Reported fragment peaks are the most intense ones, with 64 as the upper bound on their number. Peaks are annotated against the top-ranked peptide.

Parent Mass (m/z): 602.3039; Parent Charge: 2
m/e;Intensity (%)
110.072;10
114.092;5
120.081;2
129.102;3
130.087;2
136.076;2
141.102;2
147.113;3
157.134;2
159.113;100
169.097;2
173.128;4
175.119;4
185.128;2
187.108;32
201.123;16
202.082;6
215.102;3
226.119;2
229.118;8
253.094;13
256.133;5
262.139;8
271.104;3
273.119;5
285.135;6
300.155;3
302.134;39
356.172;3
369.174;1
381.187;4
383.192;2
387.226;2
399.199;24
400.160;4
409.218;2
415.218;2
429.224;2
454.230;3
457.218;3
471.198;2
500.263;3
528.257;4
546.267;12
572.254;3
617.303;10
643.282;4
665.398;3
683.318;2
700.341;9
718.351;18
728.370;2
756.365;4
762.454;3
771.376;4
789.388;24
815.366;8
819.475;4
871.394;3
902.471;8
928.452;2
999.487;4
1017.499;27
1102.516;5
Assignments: 110.072 (H immonium) | 120.081 (F immonium) | 129.102 (y1-H2O) | 130.087 (y1-NH3) | 147.113 (y1) | 157.134 (internal-LA-CO) | 159.113 (a2) | 169.097 (b2-H2O) | 185.128 (internal-LA) | 187.108 (b2) | 201.123 (internal-DL-CO) | 215.102 (internal-VD) | 229.118 (internal-DL) | 253.094 (internal-HD) | 262.139 (y2) | 285.135 (internal-FH) | 300.155 (internal-DLA) | 302.134 (b3) | 356.172 (internal-AFH) | 381.187 (y3-H2O) | 387.226 (a4) | 399.199 (y3) | 400.160 (internal-FHD) | 415.218 (b4) | 457.218 (internal-TAFH) | 471.198 (internal-AFHD) | 528.257 (y4-H2O) | 546.267 (y4) | 617.303 (y5) | 700.341 (y6-H2O) | 718.351 (y6) | 771.376 (y7-H2O) | 789.388 (y7) | 902.471 (y8) | 999.487 (y9-H2O) | 1017.499 (y9)
Suggested sequence: SVDLATAFHDK, 0.99
Modified residues: none; Mass error: +0.1 ppm; Intensity explained: 81%; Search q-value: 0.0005; Neutral mass: 1202.593 Da; Residues the ladder does not order: S1-V2

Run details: The study covers Spodoptera frugiperda and Trichoplusia ni. The sample: strain: Sf21; material: cells; extract: tryptic peptides, high pH reversed-phase prefractionated; method: MaxQuant Andromeda peak list, HCD FTMS. Digestion was done with trypsin. Multiply charged fragments may be listed at their singly charged m/z, since the data were charge-deconvoluted.